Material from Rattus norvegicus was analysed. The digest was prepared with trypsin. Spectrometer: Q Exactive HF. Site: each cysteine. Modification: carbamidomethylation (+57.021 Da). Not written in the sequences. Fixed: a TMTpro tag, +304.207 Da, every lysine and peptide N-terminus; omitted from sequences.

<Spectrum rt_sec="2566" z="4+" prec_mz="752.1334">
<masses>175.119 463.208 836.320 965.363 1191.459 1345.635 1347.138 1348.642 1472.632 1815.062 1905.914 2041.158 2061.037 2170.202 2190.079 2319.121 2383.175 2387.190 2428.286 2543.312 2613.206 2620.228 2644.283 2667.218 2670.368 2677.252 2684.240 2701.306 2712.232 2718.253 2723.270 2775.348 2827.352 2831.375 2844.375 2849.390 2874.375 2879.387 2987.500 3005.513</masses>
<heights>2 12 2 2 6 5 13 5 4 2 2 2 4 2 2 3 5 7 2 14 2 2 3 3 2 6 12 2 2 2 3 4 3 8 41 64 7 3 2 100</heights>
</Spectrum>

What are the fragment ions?
175.119 is y(1) +R, 463.208 is y(4) +AGC, 836.320 is y(7) +EED, 965.363 is y(8) +E, 1191.459 is y(10) +PE, 1472.632 is y(13) +PLA, 2061.037 is y(15) +KR, 2190.079 is y(16) +E, 2319.121 is y(17) +E, 2644.283 is y(20) +PVE, 1815.062 is b(11), 2041.158 is b(13) +PE, 2170.202 is b(14) +E, 2428.286 is b(16) +EE, 2543.312 is b(17) +D, 3005.513 is p

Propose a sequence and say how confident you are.
GPVEEEKRPLAPEEEEDAGCR, probability 99%

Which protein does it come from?
Protein FAM131B (Fam131b, Q568Z1), residues 271 to 291.

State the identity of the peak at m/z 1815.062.
The peak at m/z 1815.062 is assigned to b(11), which represents the first 11 residues (GPVEEEKRPLA), charge 1+.

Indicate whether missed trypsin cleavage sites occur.
1: after K7.